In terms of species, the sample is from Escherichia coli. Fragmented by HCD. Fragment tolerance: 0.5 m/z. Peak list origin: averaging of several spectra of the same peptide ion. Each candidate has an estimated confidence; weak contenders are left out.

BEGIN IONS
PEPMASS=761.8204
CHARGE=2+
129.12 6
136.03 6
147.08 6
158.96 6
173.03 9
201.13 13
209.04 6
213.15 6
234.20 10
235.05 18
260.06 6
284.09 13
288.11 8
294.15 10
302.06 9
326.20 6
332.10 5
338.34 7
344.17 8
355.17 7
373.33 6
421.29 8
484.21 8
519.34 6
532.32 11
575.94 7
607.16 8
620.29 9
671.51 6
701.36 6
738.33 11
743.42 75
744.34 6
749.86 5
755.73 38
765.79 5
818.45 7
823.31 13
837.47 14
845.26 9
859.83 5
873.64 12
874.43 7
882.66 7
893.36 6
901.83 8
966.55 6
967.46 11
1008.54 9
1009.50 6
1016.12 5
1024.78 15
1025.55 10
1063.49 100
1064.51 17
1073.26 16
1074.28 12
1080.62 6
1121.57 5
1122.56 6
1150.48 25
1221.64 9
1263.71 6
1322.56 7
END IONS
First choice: AETASPEVMADC[Methylthio]PR [confident]
Formula: C60H99N17O23S3
Backbone bonds with an ion: 9 of 13
Species: Escherichia coli
Order not fixed by the main ion series: A1-E2, A10-D11, C12-R14
Peak identities: y3 at 421.29, y5 at 607.16, y6 at 738.33, y7 at 837.47, y8 at 966.55, y9 at 1063.49, y9^2+ at 532.32, y10 at 1150.48, y10^2+ at 575.94, y11 at 1221.64, y12 at 1322.56, b2 at 201.13, b3 at 302.06, b4 at 373.33, b3-H2O at 284.09, b4-H2O at 355.17, a2 at 173.03, y9 13C at 1064.51